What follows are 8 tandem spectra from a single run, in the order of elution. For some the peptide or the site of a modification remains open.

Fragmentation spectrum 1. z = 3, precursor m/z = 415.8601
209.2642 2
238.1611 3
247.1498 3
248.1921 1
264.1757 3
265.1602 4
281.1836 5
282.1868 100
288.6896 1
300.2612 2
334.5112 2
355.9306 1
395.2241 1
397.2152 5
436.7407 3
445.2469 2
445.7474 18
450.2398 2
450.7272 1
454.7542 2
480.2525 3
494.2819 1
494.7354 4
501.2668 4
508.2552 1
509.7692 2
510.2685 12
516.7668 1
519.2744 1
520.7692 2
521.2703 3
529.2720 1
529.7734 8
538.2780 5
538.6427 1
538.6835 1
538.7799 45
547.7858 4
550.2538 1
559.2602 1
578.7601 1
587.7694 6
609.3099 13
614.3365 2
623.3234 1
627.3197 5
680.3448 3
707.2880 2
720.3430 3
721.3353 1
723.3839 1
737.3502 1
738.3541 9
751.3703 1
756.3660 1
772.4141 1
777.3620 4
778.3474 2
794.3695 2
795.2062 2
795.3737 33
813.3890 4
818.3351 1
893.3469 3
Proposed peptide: AGETR(+6.02)FT(+79.97)DTR(+6.02)
Confidence: 0.98
Error: -0.4 ppm
Backbone bonds with an ion: 6 of 9
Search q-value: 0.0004
Protein's organism: Homo sapiens
Labelled peaks: y2-H2O at 264.1757, y2-NH3 at 265.1602, y2 at 282.1868, y6-H3PO4²⁺ at 395.2241, y3 at 397.2152, y7-H3PO4²⁺ at 445.7474, int. GETR(+6.02) at 450.2398, y4-H3PO4 at 480.2525, y7²⁺ at 494.7354, y8-H3PO4²⁺ at 510.2685, b5 at 521.2703, y9-H3PO4²⁺ at 538.7799, y8-H2O²⁺ at 550.2538, y8²⁺ at 559.2602, y9-H2O²⁺ at 578.7601, y9²⁺ at 587.7694, y5-H3PO4 at 627.3197, y5-H2O at 707.2880, b7-H3PO4 at 751.3703

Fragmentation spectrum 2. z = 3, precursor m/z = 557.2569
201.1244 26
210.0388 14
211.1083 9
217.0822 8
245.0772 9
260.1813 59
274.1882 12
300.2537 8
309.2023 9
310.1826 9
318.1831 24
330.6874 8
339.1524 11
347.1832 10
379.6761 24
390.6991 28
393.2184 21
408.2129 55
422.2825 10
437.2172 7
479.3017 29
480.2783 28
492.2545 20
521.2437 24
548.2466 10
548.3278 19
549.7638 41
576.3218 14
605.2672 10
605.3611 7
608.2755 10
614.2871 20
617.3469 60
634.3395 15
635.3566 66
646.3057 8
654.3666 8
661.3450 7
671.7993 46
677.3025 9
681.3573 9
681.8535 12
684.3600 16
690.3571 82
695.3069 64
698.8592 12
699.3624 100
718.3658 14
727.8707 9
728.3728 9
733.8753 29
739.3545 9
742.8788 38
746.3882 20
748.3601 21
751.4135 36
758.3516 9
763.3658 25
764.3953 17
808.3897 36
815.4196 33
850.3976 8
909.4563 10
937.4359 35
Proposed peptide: SSGGR(+6.02)EDLESS(+79.97)GLQR(+6.02)
Confidence: 0.98
Error: -1.1 ppm
Backbone bonds with an ion: 8 of 14
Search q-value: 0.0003
Protein's organism: Homo sapiens
Labelled peaks: y2 at 309.2023, y6-H3PO4²⁺ at 318.1831, b7-H2O²⁺ at 339.1524, y3 at 422.2825, y4 at 479.3017, y5-H3PO4 at 548.3278, y6-H3PO4 at 635.3566, y5 at 646.3057, b7-H2O at 677.3025, b7 at 695.3069, y13-H3PO4²⁺ at 699.3624, y13-H2O²⁺ at 739.3545, y14-H3PO4²⁺ at 742.8788, y13²⁺ at 748.3601, y7-H3PO4 at 764.3953, b8 at 808.3897, b9 at 937.4359

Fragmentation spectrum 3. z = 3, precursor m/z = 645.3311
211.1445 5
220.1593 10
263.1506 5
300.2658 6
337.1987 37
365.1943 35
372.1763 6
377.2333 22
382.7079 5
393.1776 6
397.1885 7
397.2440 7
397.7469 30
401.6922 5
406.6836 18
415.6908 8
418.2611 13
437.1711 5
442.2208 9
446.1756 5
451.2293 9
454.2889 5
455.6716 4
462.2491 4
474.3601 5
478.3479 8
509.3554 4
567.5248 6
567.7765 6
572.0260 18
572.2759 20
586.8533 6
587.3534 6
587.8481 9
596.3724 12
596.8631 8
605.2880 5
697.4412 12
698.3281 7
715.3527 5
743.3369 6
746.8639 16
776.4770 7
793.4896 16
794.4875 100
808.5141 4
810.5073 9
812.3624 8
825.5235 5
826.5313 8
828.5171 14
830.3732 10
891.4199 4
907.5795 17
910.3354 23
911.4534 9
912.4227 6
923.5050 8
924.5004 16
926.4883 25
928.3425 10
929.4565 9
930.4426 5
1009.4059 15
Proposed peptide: T(+79.97)PLSQSM(+15.99)SVLPTSK(+4.03)PEK(+4.03)
Confidence: 0.65
Close rivals: TPLSQS(+79.97)M(+15.99)SVLPTSK(+4.03)PEK(+4.03) (0.15); TPLS(+79.97)QSM(+15.99)SVLPTSK(+4.03)PEK(+4.03) (0.10)
The peaks do not settle the modification site.
Protein's organism: Homo sapiens
Labelled peaks (best match): y2-NH3 at 263.1506, y3 at 377.2333, int. SVLP at 397.2440, y7²⁺ at 397.7469, int. PTSK(+4.03) at 418.2611, y8²⁺ at 454.2889, y4 at 509.3554, y6 at 697.4412, b7-H3PO4 at 743.3369, y7-H2O at 776.4770, y7 at 794.4875, b8-H3PO4 at 830.3732, y8 at 907.5795, b8-H2O at 910.3354, b8 at 928.3425, b9-H2O at 1009.4059

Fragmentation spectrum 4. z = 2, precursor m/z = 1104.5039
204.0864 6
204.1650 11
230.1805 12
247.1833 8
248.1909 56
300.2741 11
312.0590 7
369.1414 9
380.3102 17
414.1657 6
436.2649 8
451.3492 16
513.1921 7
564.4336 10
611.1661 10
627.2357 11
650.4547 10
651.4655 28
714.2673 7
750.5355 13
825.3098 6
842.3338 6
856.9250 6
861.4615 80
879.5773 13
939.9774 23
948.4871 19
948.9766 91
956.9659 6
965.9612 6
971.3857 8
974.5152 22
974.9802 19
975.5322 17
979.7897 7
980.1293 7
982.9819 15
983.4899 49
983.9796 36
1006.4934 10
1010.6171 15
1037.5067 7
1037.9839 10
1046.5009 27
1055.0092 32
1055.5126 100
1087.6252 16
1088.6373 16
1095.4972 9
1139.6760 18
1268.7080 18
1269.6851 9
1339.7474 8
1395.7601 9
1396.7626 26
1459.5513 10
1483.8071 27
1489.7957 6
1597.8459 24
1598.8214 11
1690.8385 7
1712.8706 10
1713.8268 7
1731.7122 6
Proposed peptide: SGS(+79.97)PSDNSGAEEMEVSLAK(+4.03)PK(+4.03)
Confidence: 0.90
Close rivals: S(+79.97)GSPSDNSGAEEMEVSLAK(+4.03)PK(+4.03) (0.05)
The peaks do not settle the modification site.
Error: +1.3 ppm
Backbone bonds with an ion: 16 of 20
Protein's organism: Homo sapiens
Labelled peaks (best match): int. AK(+4.03) at 204.1650, y2-H2O at 230.1805, y2 at 248.1909, b3 at 312.0590, y3 at 380.3102, int. PSDN at 414.1657, y4 at 451.3492, b6-H3PO4 at 513.1921, y5 at 564.4336, b6 at 611.1661, b7-H3PO4 at 627.2357, y6 at 651.4655, b8-H3PO4 at 714.2673, y7 at 750.5355, b10-H3PO4 at 842.3338, y16²⁺ at 856.9250, y8 at 879.5773, y18-H2O²⁺ at 939.9774, y18²⁺ at 948.9766, b11-H3PO4 at 971.3857, y19-H3PO4²⁺ at 983.4899, y9 at 1010.6171, p-H3PO4²⁺ at 1055.5126, p-H2O²⁺ at 1095.4972, y10 at 1139.6760, y11 at 1268.7080, y12 at 1339.7474, y13 at 1396.7626, b15-H3PO4 at 1459.5513, y14 at 1483.8071, y15 at 1597.8459, y16 at 1712.8706

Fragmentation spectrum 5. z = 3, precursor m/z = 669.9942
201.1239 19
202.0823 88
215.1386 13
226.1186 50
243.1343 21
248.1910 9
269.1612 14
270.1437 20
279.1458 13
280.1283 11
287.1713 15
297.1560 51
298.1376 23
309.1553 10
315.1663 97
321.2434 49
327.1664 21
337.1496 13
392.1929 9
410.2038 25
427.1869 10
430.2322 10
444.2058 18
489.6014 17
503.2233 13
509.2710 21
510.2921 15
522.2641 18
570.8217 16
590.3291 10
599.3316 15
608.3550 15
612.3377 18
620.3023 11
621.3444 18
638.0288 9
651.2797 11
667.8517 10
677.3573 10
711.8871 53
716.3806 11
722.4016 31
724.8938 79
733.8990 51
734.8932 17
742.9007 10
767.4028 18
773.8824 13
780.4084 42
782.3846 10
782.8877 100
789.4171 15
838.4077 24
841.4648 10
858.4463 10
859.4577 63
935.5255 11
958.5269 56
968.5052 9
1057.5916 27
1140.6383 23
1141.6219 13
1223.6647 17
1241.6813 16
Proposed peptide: NSLEPQTT(+79.97)VVHNATDGIK(+4.03)
Confidence: 0.90
Close rivals: NSLEPQT(+79.97)TVVHNATDGIK(+4.03) (0.05)
The peaks do not settle the modification site.
Error: -0.2 ppm
Backbone bonds with an ion: 10 of 17
Protein's organism: Homo sapiens
Labelled peaks (best match): int. SL at 201.1239, b2 at 202.0823, int. LE-CO at 215.1386, int. PQ at 226.1186, int. LE at 243.1343, y5²⁺ at 269.1612, a3 at 287.1713, b3-H2O at 297.1560, b3-NH3 at 298.1376, int. PQT-H2O at 309.1553, b3 at 315.1663, y3 at 321.2434, int. PQT at 327.1664, b4-NH3 at 427.1869, y8²⁺ at 430.2322, b4 at 444.2058, y11-H3PO4²⁺ at 570.8217, y6 at 608.3550, y12-H3PO4²⁺ at 621.3444, y7 at 722.4016, y14-H3PO4²⁺ at 733.8990, y14-H2O²⁺ at 773.8824, y14²⁺ at 782.8877, y15-H2O²⁺ at 838.4077, y8 at 859.4577, y9 at 958.5269, y10 at 1057.5916, y11-H3PO4 at 1140.6383, y12-H3PO4 at 1241.6813

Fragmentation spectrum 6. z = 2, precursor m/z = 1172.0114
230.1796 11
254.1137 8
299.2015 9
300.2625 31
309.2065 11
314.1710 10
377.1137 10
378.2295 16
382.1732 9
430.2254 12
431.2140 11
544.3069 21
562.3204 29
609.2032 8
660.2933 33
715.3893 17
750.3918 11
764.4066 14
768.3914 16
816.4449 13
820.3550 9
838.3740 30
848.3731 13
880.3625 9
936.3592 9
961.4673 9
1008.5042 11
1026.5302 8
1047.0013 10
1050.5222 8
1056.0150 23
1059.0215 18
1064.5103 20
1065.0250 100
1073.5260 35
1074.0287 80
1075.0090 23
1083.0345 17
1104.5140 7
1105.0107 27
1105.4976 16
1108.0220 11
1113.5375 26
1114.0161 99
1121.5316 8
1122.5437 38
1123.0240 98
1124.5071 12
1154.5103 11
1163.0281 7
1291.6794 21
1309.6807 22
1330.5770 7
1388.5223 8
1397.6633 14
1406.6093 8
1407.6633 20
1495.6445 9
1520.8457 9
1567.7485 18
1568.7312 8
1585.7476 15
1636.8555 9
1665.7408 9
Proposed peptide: DTC(+57.02)YS(+79.97)PK(+4.03)PSVYLSTPSS(+79.97)ASK(+4.03)
Confidence: 0.65
Close rivals: DTC(+57.02)YS(+79.97)PK(+4.03)PSVYLSTPSSAS(+79.97)K(+4.03) (0.15); DTC(+57.02)YS(+79.97)PK(+4.03)PSVYLSTPS(+79.97)SASK(+4.03) (0.05)
The peaks do not settle the modification site.
Protein's organism: Homo sapiens
Labelled peaks (best match): y3 at 309.2065, b3 at 377.1137, y4-H3PO4 at 378.2295, y6-H3PO4 at 562.3204, b5-H3PO4 at 609.2032, y6 at 660.2933, y8-H3PO4 at 750.3918, b7-H3PO4 at 838.3740, y8 at 848.3731, b7 at 936.3592, y9 at 961.4673, y10-H3PO4 at 1026.5302, y19-H2O²⁺ at 1105.4976, b10-H3PO4 at 1121.5316, p-H3PO4²⁺ at 1123.0240, y10 at 1124.5071, y13-H3PO4 at 1309.6807, b12-H3PO4 at 1397.6633, y13 at 1407.6633, b12 at 1495.6445, b14-H3PO4 at 1585.7476, y15 at 1636.8555, b14-H2O at 1665.7408

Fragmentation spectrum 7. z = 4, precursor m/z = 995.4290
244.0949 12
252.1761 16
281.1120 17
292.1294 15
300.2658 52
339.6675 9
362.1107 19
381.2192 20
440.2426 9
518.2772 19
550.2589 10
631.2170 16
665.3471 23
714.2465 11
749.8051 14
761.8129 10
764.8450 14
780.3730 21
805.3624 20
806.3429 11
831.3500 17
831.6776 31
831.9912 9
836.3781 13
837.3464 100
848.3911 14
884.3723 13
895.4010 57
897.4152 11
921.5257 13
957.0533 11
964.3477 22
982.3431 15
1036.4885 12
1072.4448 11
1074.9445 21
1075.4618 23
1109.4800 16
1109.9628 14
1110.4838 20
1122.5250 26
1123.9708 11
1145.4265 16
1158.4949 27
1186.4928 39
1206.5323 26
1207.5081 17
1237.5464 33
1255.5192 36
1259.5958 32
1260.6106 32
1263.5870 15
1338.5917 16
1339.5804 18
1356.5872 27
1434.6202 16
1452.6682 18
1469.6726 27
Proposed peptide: AGPTLTDENGDDLGLPPS(+79.97)PGDTSYYQDQVDDFHEAR(+6.02)
Confidence: 0.70
Close rivals: AGPTLTDENGDDLGLPPSPGDTS(+79.97)YYQDQVDDFHEAR(+6.02) (0.10); AGPTLTDENGDDLGLPPSPGDT(+79.97)SYYQDQVDDFHEAR(+6.02) (0.05)
The peaks do not settle the modification site.
Protein's organism: Homo sapiens
Labelled peaks (best match): int. EN at 244.0949, y2 at 252.1761, int. YQ at 292.1294, int. PPS(+79.97) at 362.1107, y3 at 381.2192, y4 at 518.2772, y5 at 665.3471, y12²⁺ at 764.8450, y6 at 780.3730, y21³⁺ at 837.3464, y7 at 895.4010, y19-H3PO4²⁺ at 1109.4800, y9 at 1122.5250, a12 at 1158.4949, b12 at 1186.4928, y21-H3PO4²⁺ at 1206.5323, y10 at 1237.5464, y21²⁺ at 1255.5192, b14-H2O at 1338.5917, b14 at 1356.5872, b15 at 1469.6726

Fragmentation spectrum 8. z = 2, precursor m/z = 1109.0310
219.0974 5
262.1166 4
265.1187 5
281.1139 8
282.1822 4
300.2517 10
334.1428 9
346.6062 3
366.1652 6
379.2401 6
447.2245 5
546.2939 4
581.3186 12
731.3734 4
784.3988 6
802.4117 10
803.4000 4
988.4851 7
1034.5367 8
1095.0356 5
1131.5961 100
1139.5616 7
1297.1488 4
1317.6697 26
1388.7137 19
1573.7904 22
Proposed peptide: TYS(+79.97)LVGQAWPGPLADMAPTR(+6.02)
Confidence: 0.90
Close rivals: T(+79.97)YSLVGQAWPGPLADMAPTR(+6.02) (0.05)
The peaks do not settle the modification site.
Error: +1.9 ppm
Backbone bonds with an ion: 8 of 19
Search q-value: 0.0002
Protein's organism: Homo sapiens
Labelled peaks (best match): b2 at 265.1187, int. PLA at 282.1822, b3-H3PO4 at 334.1428, y3 at 379.2401, b4-H3PO4 at 447.2245, b5-H3PO4 at 546.2939, y5 at 581.3186, b7-H3PO4 at 731.3734, b8-H3PO4 at 802.4117, b9-H3PO4 at 988.4851, y10 at 1034.5367, y11 at 1131.5961, y12 at 1317.6697, y13 at 1388.7137, y15 at 1573.7904

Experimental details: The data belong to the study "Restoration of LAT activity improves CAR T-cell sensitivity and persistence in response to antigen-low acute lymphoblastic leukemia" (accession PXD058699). Species sampled: Homo sapiens. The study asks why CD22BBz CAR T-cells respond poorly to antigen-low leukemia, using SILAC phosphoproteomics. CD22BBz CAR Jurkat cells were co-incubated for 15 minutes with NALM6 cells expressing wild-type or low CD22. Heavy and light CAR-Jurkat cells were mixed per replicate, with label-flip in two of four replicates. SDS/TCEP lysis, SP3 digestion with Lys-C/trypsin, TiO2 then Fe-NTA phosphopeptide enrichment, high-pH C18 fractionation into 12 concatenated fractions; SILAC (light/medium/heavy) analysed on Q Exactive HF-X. The sample: strain: Jurkat (CD22BBz CAR clone) co-incubated with NALM6; material: cells; time: 15 min co-incubation; extract: phosphopeptides (TiO2 and Fe-NTA enrichment); fraction: high pH fraction 5. Cleavage enzyme: trypsin. MS/MS on Q Exactive HF-X, fragmentation by HCD.